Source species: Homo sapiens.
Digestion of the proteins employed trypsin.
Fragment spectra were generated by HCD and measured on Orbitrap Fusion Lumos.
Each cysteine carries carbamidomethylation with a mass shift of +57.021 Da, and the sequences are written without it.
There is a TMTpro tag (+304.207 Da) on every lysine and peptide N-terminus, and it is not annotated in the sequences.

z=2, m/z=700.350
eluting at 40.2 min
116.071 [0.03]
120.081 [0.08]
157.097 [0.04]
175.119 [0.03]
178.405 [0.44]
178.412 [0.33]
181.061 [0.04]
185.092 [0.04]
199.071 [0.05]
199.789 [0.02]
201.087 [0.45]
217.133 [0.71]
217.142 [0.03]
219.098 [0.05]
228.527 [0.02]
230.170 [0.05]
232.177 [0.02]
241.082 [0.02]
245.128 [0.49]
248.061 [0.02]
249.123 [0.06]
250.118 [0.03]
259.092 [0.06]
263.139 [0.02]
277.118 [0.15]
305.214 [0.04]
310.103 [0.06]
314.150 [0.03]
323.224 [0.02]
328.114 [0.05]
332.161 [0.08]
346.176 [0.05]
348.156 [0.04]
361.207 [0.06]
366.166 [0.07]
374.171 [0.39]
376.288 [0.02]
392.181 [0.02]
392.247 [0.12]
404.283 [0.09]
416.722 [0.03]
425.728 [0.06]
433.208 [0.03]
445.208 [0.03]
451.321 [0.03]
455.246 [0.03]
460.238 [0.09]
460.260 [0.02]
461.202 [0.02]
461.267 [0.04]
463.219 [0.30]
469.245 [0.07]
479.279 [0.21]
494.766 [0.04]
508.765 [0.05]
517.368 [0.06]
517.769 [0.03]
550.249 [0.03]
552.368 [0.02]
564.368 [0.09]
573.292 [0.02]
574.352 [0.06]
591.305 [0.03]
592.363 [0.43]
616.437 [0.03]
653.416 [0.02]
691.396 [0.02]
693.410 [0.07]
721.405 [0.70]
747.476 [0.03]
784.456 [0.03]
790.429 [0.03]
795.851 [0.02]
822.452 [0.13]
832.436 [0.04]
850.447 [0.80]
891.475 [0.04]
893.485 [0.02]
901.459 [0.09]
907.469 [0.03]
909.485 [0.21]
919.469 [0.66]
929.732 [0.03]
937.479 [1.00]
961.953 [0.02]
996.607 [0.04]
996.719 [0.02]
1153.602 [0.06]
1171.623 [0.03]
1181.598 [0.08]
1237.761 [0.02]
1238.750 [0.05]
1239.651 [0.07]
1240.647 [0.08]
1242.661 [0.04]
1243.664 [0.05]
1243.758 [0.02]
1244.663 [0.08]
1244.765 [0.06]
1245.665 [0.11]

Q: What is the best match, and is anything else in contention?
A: SSLEESPFEA
Reliability: 99%

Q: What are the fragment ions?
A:
Imm-F: 120.08
int SP-CO: 157.10
int SP: 185.09
y2-H2O: 201.09
int PF-CO: 217.13
y2: 219.10
int EE-H2O: 241.08
int PF: 245.13
int FE-CO: 249.12
int EE: 259.09
int FE: 277.12
cleaved tag: 305.21
int SPF-H2O: 314.15
int SPF: 332.16
y3-H2O: 348.16
y3: 366.17
int PFE: 374.17
b1: 392.25
y4-H2O: 445.21
int ESPF: 461.20
b2-H2O: 461.27
y4: 463.22
b2: 479.28
y5: 550.25
a3: 564.37
b3-H2O: 574.35
b3: 592.36
a4: 693.41
b4: 721.41
a5: 822.45
b5-H2O: 832.44
b5: 850.45
a6: 909.49
b6-H2O: 919.47
b6: 937.48
a8: 1153.60
b8: 1181.60